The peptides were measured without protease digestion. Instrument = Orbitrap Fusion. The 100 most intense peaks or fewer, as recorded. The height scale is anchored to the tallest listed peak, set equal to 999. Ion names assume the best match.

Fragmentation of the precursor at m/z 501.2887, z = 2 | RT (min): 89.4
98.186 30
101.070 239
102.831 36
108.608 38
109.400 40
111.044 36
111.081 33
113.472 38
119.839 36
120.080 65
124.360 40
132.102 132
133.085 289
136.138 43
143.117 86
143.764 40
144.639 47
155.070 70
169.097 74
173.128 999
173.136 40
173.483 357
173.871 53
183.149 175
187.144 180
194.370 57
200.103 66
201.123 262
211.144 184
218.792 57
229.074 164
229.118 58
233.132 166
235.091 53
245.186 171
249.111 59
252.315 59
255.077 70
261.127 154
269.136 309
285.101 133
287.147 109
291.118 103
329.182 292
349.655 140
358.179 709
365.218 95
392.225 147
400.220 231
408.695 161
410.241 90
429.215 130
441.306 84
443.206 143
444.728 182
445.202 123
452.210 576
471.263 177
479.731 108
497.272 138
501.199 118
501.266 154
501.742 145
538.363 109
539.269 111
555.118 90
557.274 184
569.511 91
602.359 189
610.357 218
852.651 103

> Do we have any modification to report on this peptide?
Yes. The peptide carries the following: oxidation on M7.

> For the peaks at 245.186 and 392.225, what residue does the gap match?
The gap comes to 147.039. The residue that fits is methionine (M) with oxidation, residue mass 147.035.

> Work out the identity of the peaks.
y(1) +L = 132.10, y(2) +L = 245.19, y(3) +M[Oxidation] = 392.23, y(5) +PI = 602.36, b(2) +SL = 201.12, b(3) +Q = 329.18, b(4) +A = 400.22, b(5) +P = 497.27, b(6) +I = 610.36, y(4)-CH4SO = 441.31, y(5)-CH4SO = 538.36, a(2) = 173.13, internal PIM[Oxidation] = 358.18, internal LQAP = 410.24, internal APIM[Oxidation] = 429.22, internal PIM[Oxidation]L = 471.26, Imm-Q = 101.07

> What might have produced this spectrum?
SLQAPIM[Oxidation]LL
Estimated probability: 99%
Lower-ranked matches: none found

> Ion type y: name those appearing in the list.
y1, y2, y3 and y5.

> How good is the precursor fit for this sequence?
The calculated m/z comes out at 501.2886, for an error of +0.1 ppm.

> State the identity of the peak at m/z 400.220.
The m/z 400.220 peak is b(4), meaning the first 4 residues (SLQA), charge 1+.